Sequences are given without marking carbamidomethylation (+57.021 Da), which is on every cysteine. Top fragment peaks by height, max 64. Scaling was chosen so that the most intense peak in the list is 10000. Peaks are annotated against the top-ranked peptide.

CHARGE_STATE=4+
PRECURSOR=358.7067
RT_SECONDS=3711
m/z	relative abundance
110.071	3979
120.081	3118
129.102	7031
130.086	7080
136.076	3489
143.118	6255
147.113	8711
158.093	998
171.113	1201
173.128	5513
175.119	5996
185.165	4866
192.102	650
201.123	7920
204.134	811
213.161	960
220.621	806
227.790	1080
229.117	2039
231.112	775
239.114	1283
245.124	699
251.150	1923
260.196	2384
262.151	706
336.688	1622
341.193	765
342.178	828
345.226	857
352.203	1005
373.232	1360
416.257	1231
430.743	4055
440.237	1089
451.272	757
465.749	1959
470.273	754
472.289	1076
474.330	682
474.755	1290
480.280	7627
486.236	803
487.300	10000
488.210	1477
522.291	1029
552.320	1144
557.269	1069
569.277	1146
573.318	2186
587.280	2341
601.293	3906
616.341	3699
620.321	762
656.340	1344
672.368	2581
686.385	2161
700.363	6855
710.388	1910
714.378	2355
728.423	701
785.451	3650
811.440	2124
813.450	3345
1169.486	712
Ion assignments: 175.119: y1, 262.151: y2, 472.289: y4, 710.388: y6, 811.440: y7, 474.755: y8++, 171.113: b2, 158.093: y1-NH3, 245.124: y2-NH3, 341.193: y3-H2O, 342.178: y3-NH3, 465.749: y8-H2O++, 522.291: y9-H2O++, 143.118: a2, 110.071: Imm-H
Assignment: AVSLLHTHTIPSR
How sure: 99%
Alternatives: none found
Calculated monoisotopic mass: 1430.7994 Da; Error: -1.2 ppm; Explained intensity: 19%; Bonds covered: 7 of 12; Precursor neutral mass: 1430.798 Da

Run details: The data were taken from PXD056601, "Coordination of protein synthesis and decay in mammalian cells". Biological source: Mus musculus. Proteolysis was carried out with trypsin. Peptides were fragmented with HCD and the spectra were recorded on Orbitrap Exploris 480.